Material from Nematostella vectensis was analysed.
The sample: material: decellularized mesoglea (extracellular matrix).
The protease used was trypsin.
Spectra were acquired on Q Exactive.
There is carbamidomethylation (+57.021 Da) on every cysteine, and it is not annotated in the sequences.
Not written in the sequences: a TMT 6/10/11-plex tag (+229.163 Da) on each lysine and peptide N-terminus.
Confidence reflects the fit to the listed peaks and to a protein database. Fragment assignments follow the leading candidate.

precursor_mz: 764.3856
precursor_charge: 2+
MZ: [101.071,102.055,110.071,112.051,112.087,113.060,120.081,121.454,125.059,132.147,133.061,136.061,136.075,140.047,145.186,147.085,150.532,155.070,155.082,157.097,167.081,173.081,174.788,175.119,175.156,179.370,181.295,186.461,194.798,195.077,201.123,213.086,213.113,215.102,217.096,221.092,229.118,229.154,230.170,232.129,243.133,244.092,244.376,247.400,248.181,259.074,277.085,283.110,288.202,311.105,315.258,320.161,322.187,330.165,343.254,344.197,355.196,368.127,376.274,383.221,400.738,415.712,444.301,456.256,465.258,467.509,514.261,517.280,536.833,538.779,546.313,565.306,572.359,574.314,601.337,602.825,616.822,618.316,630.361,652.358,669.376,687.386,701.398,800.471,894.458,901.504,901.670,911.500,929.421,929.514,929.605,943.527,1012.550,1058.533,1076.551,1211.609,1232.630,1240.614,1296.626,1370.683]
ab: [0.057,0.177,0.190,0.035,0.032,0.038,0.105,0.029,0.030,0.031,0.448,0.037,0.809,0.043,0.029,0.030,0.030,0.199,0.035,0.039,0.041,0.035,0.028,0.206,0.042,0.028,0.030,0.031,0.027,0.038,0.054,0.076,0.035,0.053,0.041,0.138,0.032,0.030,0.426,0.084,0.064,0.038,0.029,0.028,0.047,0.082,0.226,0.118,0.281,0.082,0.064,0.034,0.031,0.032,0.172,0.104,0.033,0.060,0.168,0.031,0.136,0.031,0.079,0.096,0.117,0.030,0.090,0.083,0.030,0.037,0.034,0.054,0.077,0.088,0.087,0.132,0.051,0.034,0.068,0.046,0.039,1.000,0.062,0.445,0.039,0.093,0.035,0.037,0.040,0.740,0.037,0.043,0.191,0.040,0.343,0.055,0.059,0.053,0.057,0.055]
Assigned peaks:
m/z 133.061: y1
m/z 232.129: y2
m/z 343.254: b1
m/z 444.301: b2
m/z 572.359: b3
m/z 687.386: b4
m/z 800.471: b5
m/z 929.514: b6
m/z 1076.551: b7
m/z 1296.626: b9
m/z 215.102: y2-NH3
m/z 669.376: b4-H2O
m/z 911.500: b6-H2O
m/z 1012.550: b7-CH4SO
m/z 1058.533: b7-H2O
m/z 1232.630: b9-CH4SO
m/z 315.258: a1
m/z 157.097: internal-GV
m/z 201.123: internal-DL-CO
m/z 221.092: internal-YG
m/z 229.118: internal-DL
m/z 243.133: internal-LE
m/z 244.092: internal-QD
m/z 259.074: internal-EM(+15.99)-H2O
m/z 277.085: internal-EM(+15.99)
m/z 283.110: internal-M(+15.99)Y-CO
m/z 311.105: internal-M(+15.99)Y
m/z 320.161: internal-YGV
m/z 368.127: internal-M(+15.99)YG
m/z 101.071: imm. Q
m/z 102.055: imm. E
m/z 136.075: imm. Y
m/z 230.170: intact tag
ID: ITQDLEM(+15.99)YGVN (confidence 0.99)
Monoisotopic mass: 1526.7490 Da | Precursor error: +5.0 ppm | Explained intensity: 61% | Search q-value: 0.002 | Protein match: FERM domain-containing protein (NEMVEDRAFT_v1g247943, A7SXF9) | Location: 196-206 | Observed mass: 1526.757 Da